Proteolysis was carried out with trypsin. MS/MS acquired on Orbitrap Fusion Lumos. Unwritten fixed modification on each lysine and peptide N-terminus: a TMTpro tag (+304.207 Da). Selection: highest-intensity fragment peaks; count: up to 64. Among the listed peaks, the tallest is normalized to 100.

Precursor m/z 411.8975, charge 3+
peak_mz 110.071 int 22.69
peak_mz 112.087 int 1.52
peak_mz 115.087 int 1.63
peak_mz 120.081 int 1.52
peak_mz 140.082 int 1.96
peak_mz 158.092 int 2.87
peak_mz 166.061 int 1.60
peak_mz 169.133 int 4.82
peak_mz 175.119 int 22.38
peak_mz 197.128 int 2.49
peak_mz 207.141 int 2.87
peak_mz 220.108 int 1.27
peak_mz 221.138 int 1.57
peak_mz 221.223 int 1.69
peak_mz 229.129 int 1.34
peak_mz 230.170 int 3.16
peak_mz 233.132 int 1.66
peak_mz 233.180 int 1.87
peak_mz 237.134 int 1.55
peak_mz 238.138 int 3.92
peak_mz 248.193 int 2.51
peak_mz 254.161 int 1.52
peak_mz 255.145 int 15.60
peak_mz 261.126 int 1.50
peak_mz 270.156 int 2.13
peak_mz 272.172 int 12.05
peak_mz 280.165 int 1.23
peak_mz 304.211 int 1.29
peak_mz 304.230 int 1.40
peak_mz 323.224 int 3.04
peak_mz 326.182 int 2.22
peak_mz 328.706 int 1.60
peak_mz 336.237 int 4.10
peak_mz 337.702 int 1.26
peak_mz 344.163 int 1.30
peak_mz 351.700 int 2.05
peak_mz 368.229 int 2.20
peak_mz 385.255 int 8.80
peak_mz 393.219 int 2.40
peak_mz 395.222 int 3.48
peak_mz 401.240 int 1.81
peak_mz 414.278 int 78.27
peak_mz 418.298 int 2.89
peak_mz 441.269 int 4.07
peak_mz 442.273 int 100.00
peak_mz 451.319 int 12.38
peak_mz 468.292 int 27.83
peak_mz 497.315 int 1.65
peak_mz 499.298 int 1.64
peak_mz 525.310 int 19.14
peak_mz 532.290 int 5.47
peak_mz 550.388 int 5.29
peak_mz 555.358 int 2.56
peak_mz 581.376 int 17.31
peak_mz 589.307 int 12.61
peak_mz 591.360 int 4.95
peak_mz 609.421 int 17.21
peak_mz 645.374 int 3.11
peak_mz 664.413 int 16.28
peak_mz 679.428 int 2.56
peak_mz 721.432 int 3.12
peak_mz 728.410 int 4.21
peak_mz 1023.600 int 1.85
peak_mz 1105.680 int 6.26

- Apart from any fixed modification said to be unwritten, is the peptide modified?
  Yes. Mods: oxidation on M2 and oxidation on M4.

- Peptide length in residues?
  It has 7 residues.

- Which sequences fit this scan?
  HM(ox)LM(ox)LPR, near certain, 99%

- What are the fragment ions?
  m/z 110.071: Imm-H
m/z 112.087: Imm-R-NH3
m/z 158.092: y1-NH3
m/z 175.119: y1
m/z 233.132: internal-M(ox)L-CO
m/z 254.161: y2-H2O
m/z 255.145: y2-NH3
m/z 261.126: internal-M(ox)L
m/z 272.172: y2
m/z 351.700: b3(2+)
m/z 368.229: y3-NH3
m/z 385.255: y3
m/z 414.278: a1
m/z 442.273: b1
m/z 468.292: y4-CH4SO
m/z 525.310: b2-CH4SO
m/z 532.290: y4
m/z 581.376: y5-CH4SO
m/z 589.307: b2
m/z 645.374: y5
m/z 728.410: y6-CH4SO